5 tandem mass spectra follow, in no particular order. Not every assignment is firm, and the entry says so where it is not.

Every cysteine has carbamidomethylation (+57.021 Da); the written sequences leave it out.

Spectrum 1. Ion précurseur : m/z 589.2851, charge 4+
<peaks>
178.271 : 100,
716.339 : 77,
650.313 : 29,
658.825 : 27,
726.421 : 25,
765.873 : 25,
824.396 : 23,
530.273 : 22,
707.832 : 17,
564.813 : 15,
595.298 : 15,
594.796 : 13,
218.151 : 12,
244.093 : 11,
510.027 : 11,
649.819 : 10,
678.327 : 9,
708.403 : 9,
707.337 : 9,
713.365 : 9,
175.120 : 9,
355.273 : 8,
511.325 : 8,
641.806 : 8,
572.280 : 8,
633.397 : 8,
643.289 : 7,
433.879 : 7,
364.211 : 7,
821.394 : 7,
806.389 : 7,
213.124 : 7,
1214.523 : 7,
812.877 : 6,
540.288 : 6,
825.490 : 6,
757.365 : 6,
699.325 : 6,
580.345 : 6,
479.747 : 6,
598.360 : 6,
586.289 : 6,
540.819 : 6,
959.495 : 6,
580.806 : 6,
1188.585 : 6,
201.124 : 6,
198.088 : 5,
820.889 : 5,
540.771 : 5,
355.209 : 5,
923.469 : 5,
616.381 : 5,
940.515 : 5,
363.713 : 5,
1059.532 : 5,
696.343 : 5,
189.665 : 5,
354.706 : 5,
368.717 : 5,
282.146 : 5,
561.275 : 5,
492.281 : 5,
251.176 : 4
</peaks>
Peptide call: KLIS(ph)SSQVDQETGFNRHEAK
Confidence: uncertain
Competing matches: KLISS(ph)SQVDQETGFNRHEAK [outside chance]
Positional isomers that this scan does not fully resolve.
Peaks accounted for, taking the likeliest candidate:
<peaks>
178.271 : 100 n/a,
716.339 : 77 y12++,
650.313 : 29 y11-NH3++,
658.825 : 27 y11++,
726.421 : 25 b7-H3PO4+,
765.873 : 25 y13++,
824.396 : 23 b7+,
530.273 : 22 y9++,
707.832 : 17 y12-NH3++,
564.813 : 15 n/a,
595.298 : 15 y10++ isotope,
594.796 : 13 y10++,
218.151 : 12 y2+,
244.093 : 11 int. DQ,
510.027 : 11 n/a,
649.819 : 10 n/a,
678.327 : 9 b6-H2O+,
708.403 : 9 n/a,
707.337 : 9 y12-H2O++,
713.365 : 9 n/a,
175.120 : 9 n/a,
355.273 : 8 b3+,
511.325 : 8 b5-H3PO4+,
641.806 : 8 n/a,
572.280 : 8 n/a,
633.397 : 8 n/a,
643.289 : 7 n/a,
433.879 : 7 n/a,
364.211 : 7 n/a,
821.394 : 7 y14-NH3++,
806.389 : 7 b7-H2O+,
213.124 : 7 n/a,
1214.523 : 7 n/a,
812.877 : 6 n/a,
540.288 : 6 n/a,
825.490 : 6 b8-H3PO4+,
757.365 : 6 y13-NH3++,
699.325 : 6 n/a,
580.345 : 6 n/a,
479.747 : 6 y8++,
598.360 : 6 b6-H3PO4+,
586.289 : 6 n/a,
540.819 : 6 n/a,
959.495 : 6 n/a,
580.806 : 6 n/a,
1188.585 : 6 y10+,
201.124 : 6 y2-NH3+,
198.088 : 5 n/a,
820.889 : 5 n/a,
540.771 : 5 n/a,
355.209 : 5 n/a,
923.469 : 5 b8+,
616.381 : 5 n/a,
940.515 : 5 b9-H3PO4+,
363.713 : 5 b7-H3PO4++,
1059.532 : 5 y9+,
696.343 : 5 b6+,
189.665 : 5 n/a,
354.706 : 5 n/a,
368.717 : 5 n/a,
282.146 : 5 n/a,
561.275 : 5 n/a,
492.281 : 5 n/a,
251.176 : 4 n/a
</peaks>

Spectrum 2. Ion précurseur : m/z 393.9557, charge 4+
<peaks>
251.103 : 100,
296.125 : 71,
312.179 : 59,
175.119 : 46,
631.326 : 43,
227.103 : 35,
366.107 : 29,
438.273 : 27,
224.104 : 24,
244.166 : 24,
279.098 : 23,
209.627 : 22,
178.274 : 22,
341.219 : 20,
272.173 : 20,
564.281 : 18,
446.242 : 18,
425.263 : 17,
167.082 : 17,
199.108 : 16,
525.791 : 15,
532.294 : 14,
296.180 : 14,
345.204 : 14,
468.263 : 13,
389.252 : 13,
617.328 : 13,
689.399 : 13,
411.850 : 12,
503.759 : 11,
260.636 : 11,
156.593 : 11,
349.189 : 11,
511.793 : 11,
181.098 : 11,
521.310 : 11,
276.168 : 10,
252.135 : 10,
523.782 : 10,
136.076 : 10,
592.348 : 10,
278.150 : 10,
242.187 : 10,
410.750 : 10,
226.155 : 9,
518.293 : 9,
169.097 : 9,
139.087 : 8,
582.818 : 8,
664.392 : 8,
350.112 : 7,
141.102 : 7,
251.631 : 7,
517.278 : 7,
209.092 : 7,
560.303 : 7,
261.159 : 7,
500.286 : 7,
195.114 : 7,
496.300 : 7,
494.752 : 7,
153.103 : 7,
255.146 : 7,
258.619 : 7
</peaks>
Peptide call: KLS(ph)TQDRPAAIHR
Confidence: probable
Competing matches: KLST(ph)QDRPAAIHR [outside chance]
Positional isomers that this scan does not fully resolve.
Formula: C63H110N23O22P
Peaks accounted for, taking the likeliest candidate:
<peaks>
251.103 : 100 n/a,
296.125 : 71 n/a,
312.179 : 59 y2+,
175.119 : 46 y1+,
631.326 : 43 b11++,
227.103 : 35 n/a,
366.107 : 29 n/a,
438.273 : 27 n/a,
224.104 : 24 n/a,
244.166 : 24 n/a,
279.098 : 23 n/a,
209.627 : 22 n/a,
178.274 : 22 n/a,
341.219 : 20 n/a,
272.173 : 20 n/a,
564.281 : 18 n/a,
446.242 : 18 n/a,
425.263 : 17 y3+,
167.082 : 17 n/a,
199.108 : 16 n/a,
525.791 : 15 b10-H3PO4++,
532.294 : 14 y9++,
296.180 : 14 n/a,
345.204 : 14 n/a,
468.263 : 13 y8++,
389.252 : 13 n/a,
617.328 : 13 y11-H3PO4++,
689.399 : 13 n/a,
411.850 : 12 n/a,
503.759 : 11 n/a,
260.636 : 11 n/a,
156.593 : 11 y2++,
349.189 : 11 n/a,
511.793 : 11 n/a,
181.098 : 11 n/a,
521.310 : 11 n/a,
276.168 : 10 n/a,
252.135 : 10 n/a,
523.782 : 10 y9-NH3++,
136.076 : 10 n/a,
592.348 : 10 n/a,
278.150 : 10 n/a,
242.187 : 10 b2+,
410.750 : 10 y7++,
226.155 : 9 n/a,
518.293 : 9 n/a,
169.097 : 9 n/a,
139.087 : 8 n/a,
582.818 : 8 y10++,
664.392 : 8 y6+,
350.112 : 7 n/a,
141.102 : 7 n/a,
251.631 : 7 n/a,
517.278 : 7 n/a,
209.092 : 7 n/a,
560.303 : 7 n/a,
261.159 : 7 n/a,
500.286 : 7 n/a,
195.114 : 7 n/a,
496.300 : 7 y4+,
494.752 : 7 n/a,
153.103 : 7 n/a,
255.146 : 7 n/a,
258.619 : 7 n/a
</peaks>

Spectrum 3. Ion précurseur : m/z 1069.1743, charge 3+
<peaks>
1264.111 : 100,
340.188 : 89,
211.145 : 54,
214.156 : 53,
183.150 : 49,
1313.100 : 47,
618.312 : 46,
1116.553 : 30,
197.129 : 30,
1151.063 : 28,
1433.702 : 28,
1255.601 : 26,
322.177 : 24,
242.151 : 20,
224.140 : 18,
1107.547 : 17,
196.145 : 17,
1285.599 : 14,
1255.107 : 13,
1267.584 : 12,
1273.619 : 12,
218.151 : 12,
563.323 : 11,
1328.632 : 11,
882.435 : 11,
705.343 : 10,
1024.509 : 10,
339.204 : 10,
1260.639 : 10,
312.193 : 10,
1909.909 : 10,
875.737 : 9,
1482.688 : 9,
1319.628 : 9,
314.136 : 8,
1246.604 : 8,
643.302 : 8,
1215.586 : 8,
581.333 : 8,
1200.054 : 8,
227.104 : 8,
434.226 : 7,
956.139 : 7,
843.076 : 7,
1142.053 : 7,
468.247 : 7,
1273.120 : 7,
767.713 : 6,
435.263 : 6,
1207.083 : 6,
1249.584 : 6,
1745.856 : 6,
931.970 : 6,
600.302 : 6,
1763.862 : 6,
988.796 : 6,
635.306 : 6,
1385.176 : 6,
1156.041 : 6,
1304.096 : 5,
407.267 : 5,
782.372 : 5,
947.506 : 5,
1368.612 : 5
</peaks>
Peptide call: QLPLEPES(ph)PSGQVGPRPAPPQEESPSSEAK
Confidence: probable
Competing matches: QLPLEPESPS(ph)GQVGPRPAPPQEESPSSEAK [outside chance]
Positional isomers that this scan does not fully resolve.
Formula: C134H214N37O52P
Peaks accounted for, taking the likeliest candidate:
<peaks>
1264.111 : 100 y25-H3PO4++,
340.188 : 89 int. PLE,
211.145 : 54 int. LP,
214.156 : 53 a2+,
183.150 : 49 int. LP-CO,
1313.100 : 47 y25++,
618.312 : 46 y6+,
1116.553 : 30 y22++,
197.129 : 30 n/a,
1151.063 : 28 y23-H3PO4++,
1433.702 : 28 y28-H3PO4++,
1255.601 : 26 n/a,
322.177 : 24 b3-NH3+,
242.151 : 20 b2+,
224.140 : 18 b2-H2O+,
1107.547 : 17 y22-H2O++,
196.145 : 17 n/a,
1285.599 : 14 y12+,
1255.107 : 13 n/a,
1267.584 : 12 y12-H2O+,
1273.619 : 12 n/a,
218.151 : 12 y2+,
563.323 : 11 b5-H2O+,
1328.632 : 11 y26-H3PO4++,
882.435 : 11 y17++,
705.343 : 10 y7+,
1024.509 : 10 y20++,
339.204 : 10 b3+,
1260.639 : 10 n/a,
312.193 : 10 n/a,
1909.909 : 10 n/a,
875.737 : 9 n/a,
1482.688 : 9 y28++,
1319.628 : 9 n/a,
314.136 : 8 int. ESP,
1246.604 : 8 n/a,
643.302 : 8 y12++,
1215.586 : 8 y24-H3PO4++,
581.333 : 8 b5+,
1200.054 : 8 y23++,
227.104 : 8 int. EP,
434.226 : 7 y4+,
956.139 : 7 n/a,
843.076 : 7 n/a,
1142.053 : 7 n/a,
468.247 : 7 n/a,
1273.120 : 7 n/a,
767.713 : 6 n/a,
435.263 : 6 b4-NH3+,
1207.083 : 6 n/a,
1249.584 : 6 n/a,
1745.856 : 6 y17-H2O+,
931.970 : 6 y18++,
600.302 : 6 y6-H2O+,
1763.862 : 6 y17+,
988.796 : 6 y28+++,
635.306 : 6 n/a,
1385.176 : 6 y27-H3PO4++,
1156.041 : 6 n/a,
1304.096 : 5 y25-H2O++,
407.267 : 5 n/a,
782.372 : 5 n/a,
947.506 : 5 n/a,
1368.612 : 5 y26-H2O++
</peaks>

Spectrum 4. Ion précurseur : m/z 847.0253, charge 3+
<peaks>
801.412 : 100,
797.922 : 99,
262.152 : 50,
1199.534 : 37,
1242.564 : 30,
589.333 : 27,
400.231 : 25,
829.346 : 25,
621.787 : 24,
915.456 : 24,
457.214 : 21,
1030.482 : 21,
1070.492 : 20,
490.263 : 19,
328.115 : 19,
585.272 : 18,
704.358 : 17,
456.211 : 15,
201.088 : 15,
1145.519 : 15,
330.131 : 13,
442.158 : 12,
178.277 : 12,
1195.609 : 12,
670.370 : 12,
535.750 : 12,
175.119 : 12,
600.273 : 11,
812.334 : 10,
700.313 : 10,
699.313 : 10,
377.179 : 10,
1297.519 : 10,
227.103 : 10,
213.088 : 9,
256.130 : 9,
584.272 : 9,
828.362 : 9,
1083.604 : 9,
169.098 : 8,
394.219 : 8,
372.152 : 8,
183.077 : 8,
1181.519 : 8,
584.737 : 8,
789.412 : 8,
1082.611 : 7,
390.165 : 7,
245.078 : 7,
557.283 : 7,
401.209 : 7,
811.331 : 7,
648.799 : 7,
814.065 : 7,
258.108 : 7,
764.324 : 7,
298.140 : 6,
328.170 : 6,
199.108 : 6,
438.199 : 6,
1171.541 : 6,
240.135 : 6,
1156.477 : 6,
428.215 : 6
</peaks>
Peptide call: KQHYLS(ph)SEDEPDDNPDVLDSR
Confidence: uncertain
Competing matches: KQHYLSS(ph)EDEPDDNPDVLDSR [uncertain]
Positional isomers that this scan does not fully resolve.
Peaks accounted for, taking the likeliest candidate:
<peaks>
801.412 : 100 y7+,
797.922 : 99 n/a,
262.152 : 50 y2+,
1199.534 : 37 b10-H3PO4+,
1242.564 : 30 y11+,
589.333 : 27 y5+,
400.231 : 25 n/a,
829.346 : 25 n/a,
621.787 : 24 y11++,
915.456 : 24 y8+,
457.214 : 21 n/a,
1030.482 : 21 y9+,
1070.492 : 20 b9-H3PO4+,
490.263 : 19 y4+,
328.115 : 19 int. PDD,
585.272 : 18 n/a,
704.358 : 17 y6+,
456.211 : 15 n/a,
201.088 : 15 n/a,
1145.519 : 15 y10+,
330.131 : 13 n/a,
442.158 : 12 int. PDDN,
178.277 : 12 n/a,
1195.609 : 12 n/a,
670.370 : 12 b5+,
535.750 : 12 b9-H3PO4++,
175.119 : 12 y1+,
600.273 : 11 b10-H3PO4++,
812.334 : 10 n/a,
700.313 : 10 n/a,
699.313 : 10 n/a,
377.179 : 10 y3+,
1297.519 : 10 b10+,
227.103 : 10 int. EP,
213.088 : 9 int. PD,
256.130 : 9 n/a,
584.272 : 9 n/a,
828.362 : 9 n/a,
1083.604 : 9 n/a,
169.098 : 8 n/a,
394.219 : 8 b3+,
372.152 : 8 n/a,
183.077 : 8 n/a,
1181.519 : 8 n/a,
584.737 : 8 b9++,
789.412 : 8 n/a,
1082.611 : 7 n/a,
390.165 : 7 n/a,
245.078 : 7 int. ED,
557.283 : 7 b4+,
401.209 : 7 y7++,
811.331 : 7 n/a,
648.799 : 7 b11-H3PO4++,
814.065 : 7 n/a,
258.108 : 7 n/a,
764.324 : 7 n/a,
298.140 : 6 n/a,
328.170 : 6 n/a,
199.108 : 6 int. EP-CO,
438.199 : 6 n/a,
1171.541 : 6 n/a,
240.135 : 6 b2-NH3+,
1156.477 : 6 n/a,
428.215 : 6 n/a
</peaks>

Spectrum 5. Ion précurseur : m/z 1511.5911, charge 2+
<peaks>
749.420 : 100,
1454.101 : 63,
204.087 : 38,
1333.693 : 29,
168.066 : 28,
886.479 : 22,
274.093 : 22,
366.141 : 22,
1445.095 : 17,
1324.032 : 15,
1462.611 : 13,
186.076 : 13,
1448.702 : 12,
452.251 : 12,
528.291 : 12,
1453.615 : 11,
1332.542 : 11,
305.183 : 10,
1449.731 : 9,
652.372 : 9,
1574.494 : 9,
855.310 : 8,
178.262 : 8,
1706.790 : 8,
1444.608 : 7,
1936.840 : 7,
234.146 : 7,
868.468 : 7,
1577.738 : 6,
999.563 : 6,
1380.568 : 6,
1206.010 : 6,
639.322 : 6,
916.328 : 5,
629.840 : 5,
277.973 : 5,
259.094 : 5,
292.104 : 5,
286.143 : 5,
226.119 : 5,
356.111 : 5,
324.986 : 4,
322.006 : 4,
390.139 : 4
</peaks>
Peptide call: S(ph)GVSSDNEDDDDEEDGNYLHPSLFASK
Confidence: uncertain
Competing matches: SGVS(ph)SDNEDDDDEEDGNYLHPSLFASK [outside chance]; SGVSS(ph)DNEDDDDEEDGNYLHPSLFASK [outside chance]
Positional isomers that this scan does not fully resolve.
Peaks accounted for, taking the likeliest candidate:
<peaks>
749.420 : 100 y7+,
1454.101 : 63 n/a,
204.087 : 38 n/a,
1333.693 : 29 y12+,
168.066 : 28 n/a,
886.479 : 22 y8+,
274.093 : 22 n/a,
366.141 : 22 n/a,
1445.095 : 17 n/a,
1324.032 : 15 n/a,
1462.611 : 13 p-H3PO4++,
186.076 : 13 n/a,
1448.702 : 12 y13+,
452.251 : 12 y4+,
528.291 : 12 n/a,
1453.615 : 11 n/a,
1332.542 : 11 n/a,
305.183 : 10 y3+,
1449.731 : 9 n/a,
652.372 : 9 y6+,
1574.494 : 9 n/a,
855.310 : 8 n/a,
178.262 : 8 n/a,
1706.790 : 8 y15+,
1444.608 : 7 n/a,
1936.840 : 7 y17+,
234.146 : 7 y2+,
868.468 : 7 y8-H2O+,
1577.738 : 6 n/a,
999.563 : 6 y9+,
1380.568 : 6 n/a,
1206.010 : 6 n/a,
639.322 : 6 n/a,
916.328 : 5 n/a,
629.840 : 5 n/a,
277.973 : 5 n/a,
259.094 : 5 int. EE,
292.104 : 5 n/a,
286.143 : 5 n/a,
226.119 : 5 b3-H3PO4+,
356.111 : 5 n/a,
324.986 : 4 n/a,
322.006 : 4 n/a,
390.139 : 4 n/a
</peaks>

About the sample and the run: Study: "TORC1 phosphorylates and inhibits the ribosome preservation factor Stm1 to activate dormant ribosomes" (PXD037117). The study's record names Saccharomyces cerevisiae and Homo sapiens. The peptides were measured on Orbitrap Fusion Lumos.